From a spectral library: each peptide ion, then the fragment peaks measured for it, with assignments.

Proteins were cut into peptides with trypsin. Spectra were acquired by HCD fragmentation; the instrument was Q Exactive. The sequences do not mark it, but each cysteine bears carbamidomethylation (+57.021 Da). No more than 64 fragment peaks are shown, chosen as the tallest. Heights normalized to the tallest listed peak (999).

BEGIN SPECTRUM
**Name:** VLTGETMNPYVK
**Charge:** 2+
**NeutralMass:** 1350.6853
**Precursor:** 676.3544
     peak_mz    INTENSITY   assignment
--------------------------------------
     101.072          507
     102.056          151        imm E
     104.053          194        imm M
     110.072          268
     120.081          190
     129.103          829       y1-H2O
     130.087          243       y1-NH3
     136.076          206        imm Y
     147.113          527           y1
     155.118          101
     159.077          211
     159.092          112
     175.090          219
     175.119          320
     181.061          159
     183.113          217
     185.165          999           a2
     187.108          152
     200.140          131
     201.124          114
     203.085          157
     210.026          103
     213.160          457           b2
     215.139          249
     216.099           94
     219.117          114
     226.082          126
     227.067          121
     228.135          210
     229.119           94
     232.075          118
     233.129          114
     240.135          152
     244.093          360
     246.182          278           y2
     258.145           95
     261.124          225
     270.109           97
     288.203          122
     347.103          256
     347.229          242
     360.193          122 internal-PYV
     375.134          102
     375.168          105 internal-NPY
     401.288          100
     418.267          192
     446.171          149
     506.298          657           y4
     531.352          203
     620.342          151           y5
     646.381          132
     658.390          176
     674.322          146
     717.418          106
     738.316           99
     751.381          133           y6
     764.467          143
     774.436          426
     795.448          253
     852.432          255           y7
     905.477          203
    1020.506          173
    1038.494          212           y9
    1139.540          199          y10
END SPECTRUM
Confidence: 0.99

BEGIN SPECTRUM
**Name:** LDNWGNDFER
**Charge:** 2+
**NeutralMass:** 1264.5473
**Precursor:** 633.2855
     peak_mz    INTENSITY   assignment
--------------------------------------
      88.040          125        imm D
      92.017          116
      97.487          142
     101.072          247
     102.056          298        imm E
     104.053          238
     110.072          418
     116.071          119
     120.081          951        imm F
     129.103          999
     130.065          235
     130.087          242
     136.076          537
     143.118          115
     145.097          114
     147.113          408
     155.082          112
     157.134          152
     158.093          142       y1-NH3
     159.092          464        imm W
     170.093          217
     173.093          141
     173.129          350
     175.119          810           y1
     178.054          134
     183.113          206
     183.150          218
     185.092          121
     185.165          178
     187.108          124
     187.144          129
     197.129          102
     201.087          112
     201.124          438           a2
     210.026          193
     213.087          110
     215.139          175
     218.096          141
     226.118          130
     227.103          138
     228.134          138
     229.119          465           b2
     230.077           96
     233.165           97
     244.093          101
     244.129          145
     244.166          100
     251.068          212
     262.140          126
     262.152          208
     263.140          301
     269.125          119
     273.135          180
     300.155           96
     304.162          131           y2
     327.179          191
     343.161          166           b3
     451.231          434           y3
     615.311          129
     680.301          186           y5
     737.322          859           y6
     847.457          107
     923.401          249           y7
    1037.446          150           y8
END SPECTRUM
Confidence: 0.99

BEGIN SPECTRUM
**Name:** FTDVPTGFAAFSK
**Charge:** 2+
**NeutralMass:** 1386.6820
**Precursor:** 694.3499
     peak_mz    INTENSITY   assignment
--------------------------------------
     120.081          999        imm F
     129.103          146       y1-H2O
     131.086           37
     136.076           65
     147.113           54           y1
     159.092           34
     169.097           37
     171.113           48 internal-PT-CO
     173.133          201
     175.119           92
     176.020           42
     176.107          199
     178.053          109
     187.108          134
     187.144           40
     190.159          161
     194.031           41
     199.108           54  internal-PT
     199.181           38
     200.140           92
     201.123           65
     210.026           37
     217.082           66  internal-TD
     221.129          184           a2
     228.135           88
     231.113          247       b2-H2O
     233.165          326
     234.145           69           y2
     238.119           36 internal-PTG-H2O
     249.124          174           b2
     251.068          157
     256.129           42 internal-PTG
     261.160          112
     273.156           34
     276.135           52 internal-GFA
     341.219           45
     346.140          340       b3-H2O
     347.172           35 internal-GFAA
     364.151          390           b3
     375.203          288
     381.214           79           y3
     403.198           80 internal-PTGF
     435.226           86       y4-NH3
     439.267           58
     446.241           51
     452.251           87           y4
     456.294          168
     463.243           37         y9++
     474.235           93 internal-PTGFA
     488.287           91
     517.277           55
     523.289           76           y5
     545.273          123 internal-PTGFAA
     664.345           39
     692.339           50
     699.383           52
     727.380           78           y7
     786.410          296
     828.426           68           y8
     899.496          193
     907.470           46       y9-H2O
     925.479          343           y9
    1012.580           71
    1126.625           90
END SPECTRUM
Confidence: 0.99

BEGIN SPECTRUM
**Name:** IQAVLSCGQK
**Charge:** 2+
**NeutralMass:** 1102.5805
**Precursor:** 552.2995
     peak_mz    INTENSITY   assignment
--------------------------------------
      84.045           47    imm Q-NH3
      84.082           67    imm K-NH3
      86.097          999      imm L/I
      87.056           18
      97.487           31
     101.071           42        imm Q
     102.055           28
     110.072           41
     120.081           22
     129.066           19
     129.103          159       y1-H2O
     130.087           27       y1-NH3
     131.118          239
     133.043           21   imm C(cam)
     136.076          216
     143.118           27 internal-AV-CO
     147.113           68           y1
     154.098           19
     155.081           26
     171.113           38  internal-AV
     172.108           25 internal-QA-CO
     173.129           32 internal-LS-CO
     175.119           53
     178.053           28
     182.092           22
     200.103           30  internal-QA
     201.123           26  internal-LS
     208.098           51
     225.124           99       b2-NH3
     229.118           19
     235.086           20
     240.134           23
     242.150          253           b2
     248.070           37  internal-SC
     249.160          149
     255.146           24
     257.161           22       y2-H2O
     258.145           53       y2-NH3
     272.172          106
     275.172           24           y2
     277.156           25
     284.197           23 internal-AVL
     297.157           16
     299.171           31 internal-QAV
     313.188          117           b3
     315.167           23       y3-NH3
     322.118           27
     324.190           25
     332.193          108           y3
     346.119           38 internal-CGQ
     433.151           29 internal-SCGQ
     475.197           23       y4-NH3
     486.751           69     y9-H2O++
     492.224          136           y4
     562.232           19       y5-NH3
     569.305           75
     579.256          239           y5
     692.340          158           y6
     698.343           21
     791.409          102           y7
     809.379           19
     827.391           70
     862.446          225           y8
     973.475           43       y9-NH3
END SPECTRUM
Confidence: 0.99

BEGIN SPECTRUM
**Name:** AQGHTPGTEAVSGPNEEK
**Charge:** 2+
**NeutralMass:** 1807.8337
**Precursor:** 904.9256
     peak_mz    INTENSITY   assignment
--------------------------------------
     129.103          223       y1-H2O
     130.086           53       y1-NH3
     146.069           56
     147.113           90           y1
     152.057           51
     167.093          151 internal-GH-CO
     175.119           63
     195.088          213  internal-GH
     203.114           82
     210.026          237
     212.041          146
     212.103          107  internal-PN
     239.114          147       b3-H2O
     241.082           72 internal-EE-H2O
     258.145           96       y2-H2O
     259.093           60  internal-EE
     261.156           64
     276.156           89           y2
     278.125           95 internal-GHT-H2O
     296.136          235 internal-GHT
     300.156           62 internal-EAV
     319.173          114
     341.145           86 internal-PNE
     366.189          250           a4
     387.188          102       y3-H2O
     394.184          237           b4
     429.199           59
     449.226           64
     450.210          128
     451.207          105
     456.209           61 internal-PGTEA
     460.195           60
     467.237          181           a5
     477.221          180       b5-H2O
     495.231          547           b5
     515.244           65
     555.278           63 internal-PGTEAV
     616.294          255           y5
     642.310           53
     655.305           54       y6-H2O
     661.328           74
     673.316          296           y6
     685.892           54
     686.394           75
     686.840           53
     686.895          135
     742.337           73       y7-H2O
     760.348          525           y7
     767.862           53    y15-H2O++
     768.363           55 y15-H2O++ 13C
     796.373           57    y16-H2O++
     859.416          133           y8
     887.413           55
     895.920          119 precursor-H2O++
     930.457          124           y9
     950.432           53          b10
    1031.490          103      b11-H2O
    1039.471           56
    1059.494           64          y10
    1217.563           86          y12
    1296.610           98      y13-H2O
    1314.619          999          y13
    1371.659           60
    1415.660          108          y14
END SPECTRUM
Confidence: 0.99

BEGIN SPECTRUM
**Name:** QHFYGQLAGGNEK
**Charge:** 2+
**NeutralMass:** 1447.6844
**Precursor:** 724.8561
     peak_mz    INTENSITY   assignment
--------------------------------------
     101.072          106           a1
     102.056           60        imm E
     110.072          280        imm H
     120.081           80        imm F
     129.103          518       y1-H2O
     130.087          166       y1-NH3
     136.076          248        imm Y
     143.082           62
     143.118          236
     147.113          292           y1
     166.061           57
     171.113           64
     175.119          154
     183.149           87
     215.102           75
     216.098           57 internal-NE-CO
     220.120          253
     221.104          365
     240.134           61
     244.093          104  internal-NE
     244.166          120
     248.114          361       b2-H2O
     249.098          999       b2-NH3
     258.145          137       y2-H2O
     260.197          168
     266.113          129
     266.125          172           b2
     284.124          713
     299.140           66
     302.135          314
     349.152           70 internal-YGQ
     373.173           63       y3-NH3
     390.198           70           y3
     395.184           80       b3-H2O
     396.167          261       b3-NH3
     413.195           97           b3
     423.261           71
     429.176           62
     447.189          468
     447.220           77           y4
     465.198          142
     504.242          283           y5
     559.233           54       b4-NH3
     575.279          273           y6
     633.278           54           b5
     688.363          137           y7
     706.375           63
     732.389           53
     743.327           97       b6-H2O
     744.314           79       b6-NH3
     799.393           62       y8-NH3
     848.376           74
     856.415           72       b7-H2O
     862.430           56
     873.444          183           y9
     890.416           66
     906.439           53
     912.373           73
     990.491           66
    1036.508          180          y10
    1058.510           60
    1161.573           98
    1183.574          179          y11
    1277.563           73
END SPECTRUM
Confidence: 0.90